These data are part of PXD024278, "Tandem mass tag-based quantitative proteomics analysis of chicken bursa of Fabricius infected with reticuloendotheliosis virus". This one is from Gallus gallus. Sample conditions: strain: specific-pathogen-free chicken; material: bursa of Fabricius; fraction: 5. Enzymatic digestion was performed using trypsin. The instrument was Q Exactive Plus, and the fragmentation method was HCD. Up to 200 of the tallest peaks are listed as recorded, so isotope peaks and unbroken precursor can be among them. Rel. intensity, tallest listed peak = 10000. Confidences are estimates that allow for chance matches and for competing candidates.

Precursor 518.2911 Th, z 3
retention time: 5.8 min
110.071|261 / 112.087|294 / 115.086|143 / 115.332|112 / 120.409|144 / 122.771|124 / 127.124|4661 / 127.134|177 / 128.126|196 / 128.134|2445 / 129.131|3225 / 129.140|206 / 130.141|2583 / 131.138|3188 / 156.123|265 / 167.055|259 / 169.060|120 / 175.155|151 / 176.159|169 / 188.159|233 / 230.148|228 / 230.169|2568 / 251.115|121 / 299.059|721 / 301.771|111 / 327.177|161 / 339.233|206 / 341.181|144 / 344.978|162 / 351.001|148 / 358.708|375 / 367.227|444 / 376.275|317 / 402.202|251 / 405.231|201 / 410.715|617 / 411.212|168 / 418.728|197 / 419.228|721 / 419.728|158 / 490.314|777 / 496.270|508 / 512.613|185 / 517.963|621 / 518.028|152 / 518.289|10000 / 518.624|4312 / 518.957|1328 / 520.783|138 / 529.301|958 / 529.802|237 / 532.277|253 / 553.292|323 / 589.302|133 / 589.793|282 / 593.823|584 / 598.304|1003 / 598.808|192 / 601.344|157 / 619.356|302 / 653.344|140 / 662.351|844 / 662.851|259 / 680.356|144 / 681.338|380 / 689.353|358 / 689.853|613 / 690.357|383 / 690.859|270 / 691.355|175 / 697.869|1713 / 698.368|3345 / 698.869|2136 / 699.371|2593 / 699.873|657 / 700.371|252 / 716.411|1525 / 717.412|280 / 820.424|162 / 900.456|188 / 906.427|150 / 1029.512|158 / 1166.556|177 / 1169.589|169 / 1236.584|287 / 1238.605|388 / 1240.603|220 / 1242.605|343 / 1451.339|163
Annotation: y1 +K[TMT6plex] = 376.275, y2 +N = 490.314, y3 +E = 619.356, y4 +P = 716.411, y4++ = 358.708, y7++ +GQR = 529.301, y8++ +E = 593.823, b1 +[TMT6plex]-H = 367.227, b2 +E = 496.270, b3 +G = 553.292, b4 +Q = 681.338, b4++ = 341.181, b5++ +R = 419.228, b7++ +PE = 532.277, b8++ +N = 589.302, y3-H2O = 601.344, y7-NH3++ = 520.783, y8-NH3 = 1169.589, b5-NH3 = 820.424, b5-NH3++ = 410.715, a1 = 339.233, precursor-NH3+++ = 512.613, precursor+++ = 518.289, H immonium = 110.071, R-NH3 immonium = 112.087, whole tag = 230.169, reporter ion = 127.124, reporter ion = 127.134, reporter ion = 128.126, reporter ion = 128.134, reporter ion = 129.131, reporter ion = 129.140, reporter ion = 130.141, reporter ion = 131.138, b5++ isotope = 419.728, precursor+++ isotope = 518.624, precursor+++ 2nd isotope = 518.957, y7++ isotope = 529.802, y4 isotope = 717.412
Interpretation: [TMT6plex]-HEGQRPENK[TMT6plex] [high]
Calculated monoisotopic mass: 1551.8523 Da